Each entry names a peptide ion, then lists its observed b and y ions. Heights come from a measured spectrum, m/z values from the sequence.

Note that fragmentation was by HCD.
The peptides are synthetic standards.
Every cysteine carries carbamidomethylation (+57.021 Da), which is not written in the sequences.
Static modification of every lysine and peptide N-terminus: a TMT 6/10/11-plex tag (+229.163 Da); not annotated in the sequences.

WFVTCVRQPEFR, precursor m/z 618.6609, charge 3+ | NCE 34
<pre>
175.119: 22.0 [y1+]
274.645: 3.0 [y4++]
322.187: 72.0 [y2+]
416.250: 8.0 [b1+]
466.259: 3.0 [y7++]
548.283: 17.0 [y4+]
563.318: 21.0 [b2+]
589.821: 15.0 [b7++]
646.332: 4.0 [y10++]
653.850: 13.0 [b8++]
662.386: 12.0 [b3+]
676.341: 10.0 [y5+]
719.867: 15.0 [y11++]
763.434: 11.0 [b4+]
766.898: 100.0 [b10++]
840.432: 15.0 [b11++]
923.465: 5.0 [b5+]
</pre>

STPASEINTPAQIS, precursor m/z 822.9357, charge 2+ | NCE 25
<pre>
347.193: 5.6 [y3+]
418.250: 11.1 [b2+]
515.282: 66.7 [y5+]
586.340: 11.1 [b4+]
616.330: 11.1 [y6+]
802.414: 27.8 [b6+]
915.498: 38.9 [b7+]
1029.541: 27.8 [b8+]
1130.589: 100.0 [b9+]
1298.679: 5.6 [b11+]
</pre>

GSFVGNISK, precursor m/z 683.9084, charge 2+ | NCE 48
<pre>
287.192: 47.0 [b1+]
374.224: 100.0 [b2+]
376.276: 33.0 [y1+]
463.308: 39.0 [y2+]
521.292: 86.0 [b3+]
576.392: 9.0 [y3+]
620.361: 27.0 [b4+]
677.382: 30.0 [b5+]
690.435: 4.0 [y4+]
747.456: 11.0 [y5+]
791.425: 34.0 [b6+]
846.525: 3.0 [y6+]
904.509: 2.0 [b7+]
</pre>

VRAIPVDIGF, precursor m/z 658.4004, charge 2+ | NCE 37
<pre>
166.086: 6.0 [y1+]
223.108: 6.0 [y2+]
383.760: 5.0 [b5++]
433.295: 4.0 [b6++]
485.340: 2.0 [b2+]
490.808: 100.0 [b7++]
547.350: 5.0 [b8++]
556.377: 2.0 [b3+]
575.861: 7.0 [b9++]
647.340: 1.0 [y6+]
669.461: 5.0 [b4+]
865.582: 3.0 [b6+]
980.609: 30.0 [b7+]
1093.693: 1.0 [b8+]
1150.715: 2.0 [b9+]
</pre>

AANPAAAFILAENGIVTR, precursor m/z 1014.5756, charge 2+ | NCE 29
<pre>
175.119: 19.0 [y1+]
276.167: 4.0 [y2+]
301.207: 29.0 [b1+]
372.244: 35.0 [b2+]
375.235: 5.0 [y3+]
486.287: 100.0 [b3+]
545.341: 5.0 [y5+]
583.340: 7.0 [b4+]
654.377: 25.0 [b5+]
659.383: 20.0 [y6+]
725.414: 26.0 [b6+]
788.426: 7.0 [y7+]
859.463: 17.0 [y8+]
943.520: 23.0 [b8+]
972.547: 24.0 [y9+]
1056.604: 27.0 [b9+]
1085.631: 18.0 [y10+]
1169.688: 16.0 [b10+]
1232.700: 55.0 [y11+]
1240.725: 8.0 [b11+]
1303.737: 27.0 [y12+]
1369.768: 12.0 [b12+]
1374.774: 28.0 [y13+]
1542.864: 91.0 [y15+]
1656.907: 25.0 [y16+]
1727.944: 19.0 [y17+]
</pre>